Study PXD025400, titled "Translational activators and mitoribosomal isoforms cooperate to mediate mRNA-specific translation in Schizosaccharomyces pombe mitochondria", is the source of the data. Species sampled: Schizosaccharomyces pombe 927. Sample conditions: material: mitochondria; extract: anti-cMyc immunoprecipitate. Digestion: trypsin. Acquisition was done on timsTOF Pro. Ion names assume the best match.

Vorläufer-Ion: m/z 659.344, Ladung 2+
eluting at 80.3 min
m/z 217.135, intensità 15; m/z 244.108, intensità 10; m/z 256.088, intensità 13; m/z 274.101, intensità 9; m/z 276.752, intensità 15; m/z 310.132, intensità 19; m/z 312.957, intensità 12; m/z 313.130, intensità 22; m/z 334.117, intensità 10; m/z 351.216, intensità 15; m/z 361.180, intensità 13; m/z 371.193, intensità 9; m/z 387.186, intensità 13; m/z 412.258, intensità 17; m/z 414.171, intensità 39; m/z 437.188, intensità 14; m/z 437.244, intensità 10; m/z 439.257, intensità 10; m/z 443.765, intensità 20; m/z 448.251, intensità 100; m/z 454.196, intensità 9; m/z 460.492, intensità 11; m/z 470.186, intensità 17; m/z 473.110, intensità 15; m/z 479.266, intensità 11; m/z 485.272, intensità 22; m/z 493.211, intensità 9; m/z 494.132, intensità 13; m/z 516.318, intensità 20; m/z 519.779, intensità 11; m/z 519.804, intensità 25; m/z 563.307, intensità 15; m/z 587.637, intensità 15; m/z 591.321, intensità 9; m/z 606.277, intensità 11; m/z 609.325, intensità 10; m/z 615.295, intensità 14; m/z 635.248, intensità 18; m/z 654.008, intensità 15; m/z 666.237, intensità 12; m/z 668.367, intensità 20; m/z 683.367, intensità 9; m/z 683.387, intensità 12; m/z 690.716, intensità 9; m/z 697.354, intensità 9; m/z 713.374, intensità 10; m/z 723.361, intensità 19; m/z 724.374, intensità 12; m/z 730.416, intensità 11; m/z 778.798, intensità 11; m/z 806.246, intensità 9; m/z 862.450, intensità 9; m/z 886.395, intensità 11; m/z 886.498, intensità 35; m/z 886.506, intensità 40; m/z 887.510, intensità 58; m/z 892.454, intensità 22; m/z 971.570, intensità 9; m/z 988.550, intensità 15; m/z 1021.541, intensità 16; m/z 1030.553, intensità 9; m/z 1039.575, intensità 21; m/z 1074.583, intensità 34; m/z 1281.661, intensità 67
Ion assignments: [(448.251, "y4"), (886.506, "y8"), (414.171, "b4-H2O"), (1074.583, "y10"), (313.130, "b3-H2O"), (485.272, "y9-H2O(2+)"), (439.257, "int. PEIV"), (244.108, "b2")]
Suggested sequence: GWSTPEIVPFGK (high)
Modified residues: none | Chemical formula: C63H92N14O17 | Monoisotopic mass: 1316.6765 Da | Intensity explained: 24% | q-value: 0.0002 | Protein: Branched-chain-amino-acid aminotransferase, mitochondrial (eca39, O14370) | Location: 102-113 | Species: Schizosaccharomyces pombe